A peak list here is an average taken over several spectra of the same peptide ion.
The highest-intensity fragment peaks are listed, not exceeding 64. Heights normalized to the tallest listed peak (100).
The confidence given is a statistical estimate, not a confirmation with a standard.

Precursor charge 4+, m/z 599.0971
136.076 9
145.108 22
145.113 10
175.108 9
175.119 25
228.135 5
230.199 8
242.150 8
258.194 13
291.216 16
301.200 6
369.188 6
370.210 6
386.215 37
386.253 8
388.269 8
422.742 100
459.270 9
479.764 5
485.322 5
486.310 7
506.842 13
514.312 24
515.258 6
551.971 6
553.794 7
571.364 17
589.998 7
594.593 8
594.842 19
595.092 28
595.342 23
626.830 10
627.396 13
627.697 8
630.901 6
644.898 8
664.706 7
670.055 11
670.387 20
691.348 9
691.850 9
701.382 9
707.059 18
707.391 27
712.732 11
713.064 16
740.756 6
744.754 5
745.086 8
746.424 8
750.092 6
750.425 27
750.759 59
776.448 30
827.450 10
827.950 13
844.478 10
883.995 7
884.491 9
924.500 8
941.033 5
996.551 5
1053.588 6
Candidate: [+144.1021]-IQQIIK[+144.1021]EFFNGK[+144.1021]EPNR (99%)
Modified residues: an iTRAQ 4-plex tag on the N-terminus, an iTRAQ 4-plex tag on K6 and an iTRAQ 4-plex tag on K12 | Elemental formula: C101[13C]9H177N28[15N]3O28 | Residues whose order the peaks leave open: G11-K12, P14-N15
Explained peaks:
422.742  y6²⁺
386.215  y3
595.092  prec-NH3⁴⁺ 13C
175.119  y1
514.312  b3
595.342  prec-NH3⁴⁺ 13C2
145.108  tag ion
670.387  b13³⁺ 13C
594.842  prec-NH3⁴⁺
571.364  b7²⁺
713.064  y15³⁺ 13C
827.950  y11²⁺ 13C
258.194  b1
506.842  b6²⁺
627.396  b4
712.732  y15³⁺
670.055  b13³⁺
827.450  y11²⁺
844.478  y6
626.830  y9²⁺
691.850  y10²⁺ 13C
691.348  y10²⁺
884.491  y12²⁺ 13C
459.270  int. GK[+144.1021]E
230.199  a1
386.253  b2
644.898  b8²⁺
242.150  int. QI
594.593  prec-H2O⁴⁺
883.995  y12²⁺
551.971  y11³⁺
515.258  y4
370.210  int. QQI
479.764  y7²⁺

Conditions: Origin (species): Plasmodium falciparum. MS2 fragmentation method: HCD.